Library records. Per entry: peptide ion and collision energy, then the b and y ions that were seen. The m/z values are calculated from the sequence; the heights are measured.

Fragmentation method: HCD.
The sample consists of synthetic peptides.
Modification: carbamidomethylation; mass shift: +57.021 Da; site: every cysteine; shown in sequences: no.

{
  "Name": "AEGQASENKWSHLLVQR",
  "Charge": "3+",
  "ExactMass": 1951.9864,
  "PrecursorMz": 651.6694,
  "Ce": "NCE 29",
  "mzs": [175.119, 201.087, 258.108, 303.178, 383.240, 386.167, 402.246, 426.756, 457.204, 515.330, 519.796, 583.843, 628.414, 640.865, 663.297, 705.386, 719.839, 748.902, 765.473, 784.421, 825.915, 848.450, 852.505, 876.961, 941.482, 1038.584, 1101.496, 1188.528, 1280.722],
  "intensities": [11, 63, 10, 10, 12, 11, 15, 6, 6, 39, 7, 6, 29, 21, 6, 14, 4, 74, 18, 95, 2, 8, 25, 100, 5, 24, 1, 3, 2],
  "label": ["y1", "b2", "b3", "y2", "y6++", "b4", "y3", "y7++", "b5", "y4", "y8++", "y9++", "y5", "y10++", "b12++", "y11++", "b13++", "y12++", "y6", "y13++", "b15++", "y14++", "y7", "y15++", "y16++", "y8", "b10", "b11", "y10"]
}

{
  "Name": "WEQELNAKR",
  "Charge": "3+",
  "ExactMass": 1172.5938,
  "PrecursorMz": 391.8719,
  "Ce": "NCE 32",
  "mzs": [175.119, 187.629, 244.651, 301.193, 303.214, 316.129, 365.714, 374.251, 429.743, 444.188, 488.294, 494.265, 573.230, 601.378, 730.421],
  "intensities": [65, 5, 13, 20, 28, 10, 6, 62, 3, 4, 100, 5, 2, 49, 44],
  "label": ["y1", "y3++", "y4++", "y5++", "y2", "b2", "y6++", "y3", "y7++", "b3", "y4", "y8++", "b4", "y5", "y6"]
}

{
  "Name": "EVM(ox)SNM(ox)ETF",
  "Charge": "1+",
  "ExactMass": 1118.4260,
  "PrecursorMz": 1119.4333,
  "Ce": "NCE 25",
  "mzs": [229.118, 267.134, 376.154, 396.177, 463.186, 543.212, 577.229, 657.255, 724.264, 744.287, 853.307, 891.322, 954.354, 990.391],
  "intensities": [2, 5, 35, 2, 8, 53, 37, 45, 100, 57, 83, 93, 62, 3],
  "label": ["b2", "y2", "b3", "y3", "b4", "y4", "b5", "y5", "b6", "y6", "b7", "y7", "b8", "y8"]
}

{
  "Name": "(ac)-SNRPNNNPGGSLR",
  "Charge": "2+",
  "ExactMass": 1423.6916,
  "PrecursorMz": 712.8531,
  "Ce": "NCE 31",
  "mzs": [175.119, 288.203, 375.235, 400.194, 420.191, 432.257, 489.278, 497.228, 513.260, 525.739, 586.331, 591.310, 611.290, 648.332, 700.374, 725.333, 814.417, 839.375, 928.460, 993.450, 1025.512, 1050.471, 1137.503, 1250.587],
  "intensities": [61, 5, 5, 69, 8, 7, 7, 5, 28, 3, 61, 8, 8, 10, 17, 13, 13, 58, 5, 8, 100, 10, 12, 18],
  "label": ["y1", "y2", "y3", "b3", "b7++", "y4", "y5", "b9++", "y10++", "b10++", "y6", "y11++", "b5", "y12++", "y7", "b6", "y8", "b7", "y9", "b9", "y10", "b10", "b11", "b12"]
}

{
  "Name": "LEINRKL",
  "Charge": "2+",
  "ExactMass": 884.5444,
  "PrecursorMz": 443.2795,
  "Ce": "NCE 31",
  "mzs": [132.102, 243.134, 260.197, 265.674, 322.216, 377.732, 386.737, 416.298, 530.341, 643.425, 754.457, 772.468],
  "intensities": [2, 31, 3, 2, 13, 13, 16, 3, 38, 100, 8, 64],
  "label": ["y1", "b2", "y2", "y4++", "y5++", "b6++", "y6++", "y3", "y4", "y5", "b6", "y6"]
}